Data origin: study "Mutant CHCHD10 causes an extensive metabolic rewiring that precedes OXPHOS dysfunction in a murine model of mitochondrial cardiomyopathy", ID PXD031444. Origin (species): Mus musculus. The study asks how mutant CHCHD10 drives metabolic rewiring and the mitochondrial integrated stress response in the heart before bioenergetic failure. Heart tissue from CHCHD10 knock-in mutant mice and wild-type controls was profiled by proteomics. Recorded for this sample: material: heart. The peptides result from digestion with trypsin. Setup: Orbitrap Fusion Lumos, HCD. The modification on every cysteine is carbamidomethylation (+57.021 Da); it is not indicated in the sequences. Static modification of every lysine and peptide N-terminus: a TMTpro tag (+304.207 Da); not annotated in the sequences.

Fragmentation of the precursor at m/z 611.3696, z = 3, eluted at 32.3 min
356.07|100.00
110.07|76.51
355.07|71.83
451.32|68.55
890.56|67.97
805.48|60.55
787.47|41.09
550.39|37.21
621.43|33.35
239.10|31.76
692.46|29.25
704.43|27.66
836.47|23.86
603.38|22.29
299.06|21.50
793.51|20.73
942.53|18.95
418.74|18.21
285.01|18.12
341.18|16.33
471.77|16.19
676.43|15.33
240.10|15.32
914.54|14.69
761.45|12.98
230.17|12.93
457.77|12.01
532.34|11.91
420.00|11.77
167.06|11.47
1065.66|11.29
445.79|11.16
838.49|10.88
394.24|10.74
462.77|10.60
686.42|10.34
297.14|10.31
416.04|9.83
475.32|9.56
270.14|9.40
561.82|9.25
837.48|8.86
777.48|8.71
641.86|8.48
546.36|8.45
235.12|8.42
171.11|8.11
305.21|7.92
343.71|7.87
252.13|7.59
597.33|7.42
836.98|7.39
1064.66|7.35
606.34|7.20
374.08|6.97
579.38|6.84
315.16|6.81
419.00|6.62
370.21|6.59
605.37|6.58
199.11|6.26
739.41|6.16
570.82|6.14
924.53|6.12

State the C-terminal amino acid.
K, lysine.

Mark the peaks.
  451.32 y1 +K
  550.39 y2 +V
  621.43 y3 +A
  692.46 y4 +A
  793.51 y5 +T
  890.56 y6 +P
  445.79 y6^2
  475.32 b2 +GL
  532.34 b3 +G
  603.38 b4 +A
  704.43 b5 +T
  805.48 b6 +T
  942.53 b7 +H
  471.77 b7^2
  570.82 b9^2 +PT
  606.34 b10^2 +A
  641.86 b11^2 +A
  686.42 b5-H2O
  787.47 b6-H2O
  924.53 b7-H2O
  462.77 b7-H2O^2
  561.82 b9-H2O^2
  597.33 b10-H2O^2
  676.43 a5
  777.48 a6
  914.54 a7
  605.37 precursor-H2O^3
  171.11 internal LG
  199.11 internal PT
  235.12 internal HP
  252.13 internal PTA-H2O
  270.14 internal PTA
  341.18 internal PTAA
  110.07 Imm-H
  305.21 whole tag

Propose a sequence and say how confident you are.
GLGATTHPTAAVK, 99%

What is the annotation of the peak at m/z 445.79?
You are looking at y6^2 at m/z 445.79, which corresponds to the last 6 residues (PTAAVK), charge 2+.

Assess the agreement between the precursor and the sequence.
The deviation from the calculated m/z of 611.3677 is +3.1 ppm.

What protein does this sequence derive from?
Hexokinase-2 (Hk2, O08528), residues 50 to 62.

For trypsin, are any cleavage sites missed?
No.